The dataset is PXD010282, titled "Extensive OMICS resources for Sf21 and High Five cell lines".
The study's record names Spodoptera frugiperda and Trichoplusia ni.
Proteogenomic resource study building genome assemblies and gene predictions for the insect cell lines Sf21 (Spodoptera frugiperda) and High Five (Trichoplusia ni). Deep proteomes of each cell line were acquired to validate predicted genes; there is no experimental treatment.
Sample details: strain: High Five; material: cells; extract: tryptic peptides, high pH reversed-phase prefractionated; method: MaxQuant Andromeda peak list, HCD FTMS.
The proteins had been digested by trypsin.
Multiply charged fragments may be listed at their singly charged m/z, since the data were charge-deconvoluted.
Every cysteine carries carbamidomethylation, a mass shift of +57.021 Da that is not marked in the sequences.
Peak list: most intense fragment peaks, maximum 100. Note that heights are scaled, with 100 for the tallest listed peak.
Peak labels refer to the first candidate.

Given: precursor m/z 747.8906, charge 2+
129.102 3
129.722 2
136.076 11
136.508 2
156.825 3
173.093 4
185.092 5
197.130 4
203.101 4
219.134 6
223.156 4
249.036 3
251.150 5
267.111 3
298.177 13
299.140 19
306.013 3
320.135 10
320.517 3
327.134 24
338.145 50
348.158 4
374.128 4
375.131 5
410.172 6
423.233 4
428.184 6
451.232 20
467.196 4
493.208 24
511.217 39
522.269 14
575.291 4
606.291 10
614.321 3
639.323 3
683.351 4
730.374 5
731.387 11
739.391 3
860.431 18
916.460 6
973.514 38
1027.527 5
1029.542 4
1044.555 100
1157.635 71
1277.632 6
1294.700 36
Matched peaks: y5 (575.29), y6 (731.39), y7 (860.43), y8 (973.51), y9 (1044.56), y10 (1157.64), y11 (1294.70), b3 (338.15), b4 (451.23), b5 (522.27), b11 (1277.63), b11++ (639.32), y1-H2O (129.10), y9-NH3 (1027.53), b3-H2O (320.14), a2 (173.09), a4 (423.23), internal-HL-CO (223.16), internal-HL (251.15), internal-EH (267.11)
Interpretation: AEHLALERPMEAK
Match probability: 0.99
Chemical formula: C64H107N19O20S
Monoisotopic mass: 1493.7660 Da
Precursor error: +0.4 ppm
Backbone bonds with an ion: 8 of 12
Organism: Trichoplusia ni
Precursor neutral mass: 1493.767 Da
Residues whose order the peaks leave open: A1-E2, P9-E11, A12-K13